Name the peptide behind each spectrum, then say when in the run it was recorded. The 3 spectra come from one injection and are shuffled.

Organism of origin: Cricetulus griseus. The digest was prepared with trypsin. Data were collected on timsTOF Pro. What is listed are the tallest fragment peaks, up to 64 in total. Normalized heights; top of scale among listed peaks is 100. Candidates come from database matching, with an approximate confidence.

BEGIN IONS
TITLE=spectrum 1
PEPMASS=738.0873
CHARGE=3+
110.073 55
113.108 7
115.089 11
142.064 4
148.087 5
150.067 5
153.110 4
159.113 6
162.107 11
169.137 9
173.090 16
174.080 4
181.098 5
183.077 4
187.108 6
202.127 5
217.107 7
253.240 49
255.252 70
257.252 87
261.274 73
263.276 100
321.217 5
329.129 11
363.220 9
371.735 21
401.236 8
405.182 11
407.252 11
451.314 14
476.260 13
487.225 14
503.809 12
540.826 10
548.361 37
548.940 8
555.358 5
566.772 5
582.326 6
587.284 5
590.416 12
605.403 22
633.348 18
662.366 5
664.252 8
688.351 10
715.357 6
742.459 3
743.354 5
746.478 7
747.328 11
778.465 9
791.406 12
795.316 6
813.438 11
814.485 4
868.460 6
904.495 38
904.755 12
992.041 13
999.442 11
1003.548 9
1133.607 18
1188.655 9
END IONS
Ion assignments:
- y1, 451.314
- y3, 605.403
- y4, 742.459
- y4^2, 371.735
- y5^2, 407.252
- y8^2, 540.826
- b3, 662.366
- b4, 791.406
- b5, 904.495
- b6, 1003.548
- y4-NH3^2, 363.220
- int. PVAAH, 476.260
- imm H, 110.073
Candidate: (tmtpro)-DIEELVEPVAAHGPK(tmtpro), high, 99%
Retention time: 119.8 min

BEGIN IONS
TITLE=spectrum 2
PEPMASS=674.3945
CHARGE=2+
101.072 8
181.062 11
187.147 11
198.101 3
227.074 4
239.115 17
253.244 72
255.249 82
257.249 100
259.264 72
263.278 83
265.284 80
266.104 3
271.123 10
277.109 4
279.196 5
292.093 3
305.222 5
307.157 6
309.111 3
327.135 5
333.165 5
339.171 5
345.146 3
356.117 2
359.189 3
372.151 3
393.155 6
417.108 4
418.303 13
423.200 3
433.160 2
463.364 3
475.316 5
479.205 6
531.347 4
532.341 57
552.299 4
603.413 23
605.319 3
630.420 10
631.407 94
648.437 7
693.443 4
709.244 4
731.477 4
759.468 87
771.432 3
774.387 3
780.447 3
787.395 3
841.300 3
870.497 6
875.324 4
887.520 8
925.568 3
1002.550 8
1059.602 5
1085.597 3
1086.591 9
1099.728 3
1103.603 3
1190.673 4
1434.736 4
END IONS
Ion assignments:
- b1, 418.303
- b2, 475.316
- b3, 532.341
- b4, 631.407
- b5, 759.468
- b6, 887.520
- b7, 1002.550
- b8, 1103.603
- b6-NH3, 870.497
- b8-H2O, 1085.597
- b8-NH3, 1086.591
- a4, 603.413
- a5, 731.477
- int. QQD, 372.151
- imm Q, 101.072
Candidate: (tmtpro)-IGGVQQDTIL, high, 99%
Retention time: 124.4 min

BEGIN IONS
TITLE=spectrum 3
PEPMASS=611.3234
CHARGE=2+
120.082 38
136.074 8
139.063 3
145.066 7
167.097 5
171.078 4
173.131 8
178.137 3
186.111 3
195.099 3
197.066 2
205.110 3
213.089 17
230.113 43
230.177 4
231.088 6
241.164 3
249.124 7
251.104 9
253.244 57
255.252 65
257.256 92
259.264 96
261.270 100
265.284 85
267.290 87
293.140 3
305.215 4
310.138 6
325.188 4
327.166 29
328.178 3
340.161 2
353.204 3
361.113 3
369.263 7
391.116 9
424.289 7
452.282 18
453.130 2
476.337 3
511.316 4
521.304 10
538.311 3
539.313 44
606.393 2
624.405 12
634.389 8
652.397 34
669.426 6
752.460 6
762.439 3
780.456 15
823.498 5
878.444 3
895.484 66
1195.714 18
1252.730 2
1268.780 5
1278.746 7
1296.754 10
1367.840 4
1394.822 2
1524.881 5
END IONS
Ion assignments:
- y2, 230.113
- y3, 327.166
- b1, 452.282
- b2, 539.313
- b3, 652.397
- b4, 780.456
- b5, 895.484
- y2-NH3, 213.089
- y3-NH3, 310.138
- b2-H2O, 521.304
- b3-H2O, 634.389
- b4-H2O, 762.439
- a1, 424.289
- a2, 511.316
- a3, 624.405
- a4, 752.460
- imm F, 120.082
- whole tag, 305.215
Candidate: (tmtpro)-FSLQDPPN, high, 99%
Retention time: 103.9 min